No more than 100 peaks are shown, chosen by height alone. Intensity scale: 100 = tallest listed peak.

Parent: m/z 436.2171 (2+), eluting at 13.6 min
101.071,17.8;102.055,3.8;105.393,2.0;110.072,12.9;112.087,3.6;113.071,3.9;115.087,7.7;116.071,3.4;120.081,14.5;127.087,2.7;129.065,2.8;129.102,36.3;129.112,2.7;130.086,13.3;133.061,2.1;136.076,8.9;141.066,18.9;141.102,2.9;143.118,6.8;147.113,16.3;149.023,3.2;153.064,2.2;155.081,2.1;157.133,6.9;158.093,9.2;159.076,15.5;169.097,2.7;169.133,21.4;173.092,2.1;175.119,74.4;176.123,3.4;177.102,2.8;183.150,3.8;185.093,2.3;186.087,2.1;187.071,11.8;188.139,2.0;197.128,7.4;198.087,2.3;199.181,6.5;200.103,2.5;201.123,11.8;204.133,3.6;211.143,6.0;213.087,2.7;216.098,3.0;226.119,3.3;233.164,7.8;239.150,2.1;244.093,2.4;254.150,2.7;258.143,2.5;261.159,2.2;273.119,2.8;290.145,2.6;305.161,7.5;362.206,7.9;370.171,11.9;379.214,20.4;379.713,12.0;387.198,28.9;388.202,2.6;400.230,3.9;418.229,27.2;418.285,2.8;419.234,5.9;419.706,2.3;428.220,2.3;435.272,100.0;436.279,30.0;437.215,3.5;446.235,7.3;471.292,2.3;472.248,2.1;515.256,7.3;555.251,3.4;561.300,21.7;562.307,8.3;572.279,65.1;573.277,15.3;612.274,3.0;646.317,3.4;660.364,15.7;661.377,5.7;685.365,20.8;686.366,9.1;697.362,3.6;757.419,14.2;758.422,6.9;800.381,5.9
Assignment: ADIGQPDR - high
Modified residues: none
Explained intensity: 34%
Backbone bonds with an ion: 7 of 7
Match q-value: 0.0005
Order not fixed by the main ion series: none
Labelled peaks: 175.119 y1, 290.145 y2, 387.198 y3, 515.256 y4, 572.279 y5, 685.365 y6, 800.381 y7, 187.071 b2, 158.093 y1-NH3, 273.119 y2-NH3, 370.171 y3-NH3, 555.251 y5-NH3, 159.076 a2, 101.071 Q immonium, 112.087 R-NH3 immonium, 129.112 R immonium, 176.123 y1 M+1, 388.202 y3 M+1, 573.277 y5 M+1, 686.366 y6 M+1

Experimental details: Peptides were generated by digestion with trypsin. Precursors were fragmented using HCD; instrument: Q Exactive.